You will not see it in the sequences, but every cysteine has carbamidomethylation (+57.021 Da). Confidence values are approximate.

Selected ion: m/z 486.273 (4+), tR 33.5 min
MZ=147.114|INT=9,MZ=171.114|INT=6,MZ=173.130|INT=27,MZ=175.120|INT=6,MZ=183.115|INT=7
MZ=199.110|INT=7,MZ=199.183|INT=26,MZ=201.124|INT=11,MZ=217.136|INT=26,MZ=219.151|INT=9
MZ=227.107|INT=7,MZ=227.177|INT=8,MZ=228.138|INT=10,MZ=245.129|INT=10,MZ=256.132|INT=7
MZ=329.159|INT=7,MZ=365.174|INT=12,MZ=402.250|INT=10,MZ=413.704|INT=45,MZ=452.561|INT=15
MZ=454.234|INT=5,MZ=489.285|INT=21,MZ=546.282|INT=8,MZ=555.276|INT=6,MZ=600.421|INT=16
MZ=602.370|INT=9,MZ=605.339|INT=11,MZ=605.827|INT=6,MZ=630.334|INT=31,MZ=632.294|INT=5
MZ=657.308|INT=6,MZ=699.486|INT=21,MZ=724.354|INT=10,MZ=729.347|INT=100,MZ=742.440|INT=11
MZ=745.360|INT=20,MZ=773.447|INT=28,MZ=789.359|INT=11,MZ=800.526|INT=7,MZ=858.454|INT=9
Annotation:
175.120  y1
402.250  y4
489.285  y5
602.370  y6
742.440  b6
605.339  b11^2
First choice: IHQHILPQGQGMLSGIGR [fairly high]
Theoretical neutral mass: 1941.0367 Da
Bonds covered: 6 of 17
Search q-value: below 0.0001
Protein match: Nuclear pore complex protein Nup133 (NUP133, Q8WUM0)
Location: 240-257
Organism: Homo sapiens

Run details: Organism: Homo sapiens. Recorded for this sample: strain: HK-2; material: cells. Digested with trypsin. Acquisition: HCD on Q Exactive.